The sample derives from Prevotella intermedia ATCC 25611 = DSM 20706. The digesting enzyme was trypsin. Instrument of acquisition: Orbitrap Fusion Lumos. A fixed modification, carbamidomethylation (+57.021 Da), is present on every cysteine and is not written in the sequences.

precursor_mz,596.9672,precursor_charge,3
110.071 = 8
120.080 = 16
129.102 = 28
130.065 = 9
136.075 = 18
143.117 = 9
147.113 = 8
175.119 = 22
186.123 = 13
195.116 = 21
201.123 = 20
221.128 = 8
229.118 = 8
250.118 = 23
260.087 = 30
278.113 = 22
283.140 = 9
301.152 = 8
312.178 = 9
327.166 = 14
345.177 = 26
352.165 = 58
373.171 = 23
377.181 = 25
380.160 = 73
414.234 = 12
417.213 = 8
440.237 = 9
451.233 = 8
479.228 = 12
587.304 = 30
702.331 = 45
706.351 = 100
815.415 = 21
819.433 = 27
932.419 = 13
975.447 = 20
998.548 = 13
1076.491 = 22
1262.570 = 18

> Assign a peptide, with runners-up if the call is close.
1) LDGKIWTCIDFQHR 99%

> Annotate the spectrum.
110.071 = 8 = H immonium
120.080 = 16 = F immonium
129.102 = 28 = ?
130.065 = 9 = ?
136.075 = 18 = ?
143.117 = 9 = ?
147.113 = 8 = ?
175.119 = 22 = y(1)
186.123 = 13 = ?
195.116 = 21 = ?
201.123 = 20 = a(2)
221.128 = 8 = ?
229.118 = 8 = b(2)
250.118 = 23 = ?
260.087 = 30 = ?
278.113 = 22 = ?
283.140 = 9 = ?
301.152 = 8 = internal DGK
312.178 = 9 = y(2)
327.166 = 14 = ?
345.177 = 26 = ?
352.165 = 58 = ?
373.171 = 23 = ?
377.181 = 25 = ?
380.160 = 73 = ?
414.234 = 12 = b(4)
417.213 = 8 = ?
440.237 = 9 = y(3)
451.233 = 8 = ?
479.228 = 12 = b(8)-NH3²⁺
587.304 = 30 = y(4)
702.331 = 45 = y(5)
706.351 = 100 = ?
815.415 = 21 = y(6)
819.433 = 27 = ?
932.419 = 13 = ?
975.447 = 20 = y(7)
998.548 = 13 = ?
1076.491 = 22 = y(8)
1262.570 = 18 = y(9)
Apparently also in the isolation window: SDGIIPASEFR (2+), giving b(3) 260.087, b(4) 373.171, y(3) 451.233, y(6) 706.351, y(7) 819.433